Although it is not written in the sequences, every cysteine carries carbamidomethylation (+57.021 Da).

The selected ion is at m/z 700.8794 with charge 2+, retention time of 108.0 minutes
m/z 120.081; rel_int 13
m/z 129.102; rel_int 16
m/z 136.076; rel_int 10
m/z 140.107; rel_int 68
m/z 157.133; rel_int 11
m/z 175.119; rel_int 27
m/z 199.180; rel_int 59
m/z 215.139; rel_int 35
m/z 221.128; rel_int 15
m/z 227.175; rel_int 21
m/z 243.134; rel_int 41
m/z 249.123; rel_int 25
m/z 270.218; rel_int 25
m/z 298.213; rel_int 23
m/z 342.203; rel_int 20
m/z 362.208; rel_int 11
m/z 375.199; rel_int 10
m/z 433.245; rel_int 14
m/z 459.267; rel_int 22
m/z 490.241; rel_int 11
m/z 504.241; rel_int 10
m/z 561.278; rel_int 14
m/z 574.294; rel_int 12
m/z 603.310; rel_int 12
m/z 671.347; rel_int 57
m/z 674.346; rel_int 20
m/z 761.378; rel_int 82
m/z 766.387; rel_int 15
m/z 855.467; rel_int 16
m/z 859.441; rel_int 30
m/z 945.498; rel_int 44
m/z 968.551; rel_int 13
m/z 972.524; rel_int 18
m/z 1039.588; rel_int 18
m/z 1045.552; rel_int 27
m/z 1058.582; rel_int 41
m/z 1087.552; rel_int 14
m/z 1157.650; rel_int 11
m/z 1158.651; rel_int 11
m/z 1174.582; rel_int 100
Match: LISDINK(prop)AWER 90%
Neutral mass: 1399.744 Da
Residues whose order the peaks leave open: N6-K7, W9-E10
Fragment assignments:
m/z 120.081; rel_int 13; label unassigned
m/z 129.102; rel_int 16; label unassigned
m/z 136.076; rel_int 10; label unassigned
m/z 140.107; rel_int 68; label unassigned
m/z 157.133; rel_int 11; label unassigned
m/z 175.119; rel_int 27; label y1
m/z 199.180; rel_int 59; label a2
m/z 215.139; rel_int 35; label unassigned
m/z 221.128; rel_int 15; label unassigned
m/z 227.175; rel_int 21; label b2
m/z 243.134; rel_int 41; label unassigned
m/z 249.123; rel_int 25; label unassigned
m/z 270.218; rel_int 25; label unassigned
m/z 298.213; rel_int 23; label unassigned
m/z 342.203; rel_int 20; label unassigned
m/z 362.208; rel_int 11; label unassigned
m/z 375.199; rel_int 10; label unassigned
m/z 433.245; rel_int 14; label unassigned
m/z 459.267; rel_int 22; label unassigned
m/z 490.241; rel_int 11; label y3
m/z 504.241; rel_int 10; label unassigned
m/z 561.278; rel_int 14; label y4
m/z 574.294; rel_int 12; label unassigned
m/z 603.310; rel_int 12; label unassigned
m/z 671.347; rel_int 57; label unassigned
m/z 674.346; rel_int 20; label unassigned
m/z 761.378; rel_int 82; label unassigned
m/z 766.387; rel_int 15; label unassigned
m/z 855.467; rel_int 16; label unassigned
m/z 859.441; rel_int 30; label y6
m/z 945.498; rel_int 44; label unassigned
m/z 968.551; rel_int 13; label unassigned
m/z 972.524; rel_int 18; label y7
m/z 1039.588; rel_int 18; label unassigned
m/z 1045.552; rel_int 27; label unassigned
m/z 1058.582; rel_int 41; label unassigned
m/z 1087.552; rel_int 14; label y8
m/z 1157.650; rel_int 11; label unassigned
m/z 1158.651; rel_int 11; label unassigned
m/z 1174.582; rel_int 100; label y9

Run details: The study's record names Escherichia coli and Homo sapiens. Conditions of this sample: strain: A549; material: cells; treatment: 4% formaldehyde fixation; dose: 1 mM labeling reagent; time: 30 min labeling; medium: Ham's F-12K with 10% FBS. Proteolysis was carried out with trypsin. The instrument was Orbitrap Eclipse, and the fragmentation method was HCD.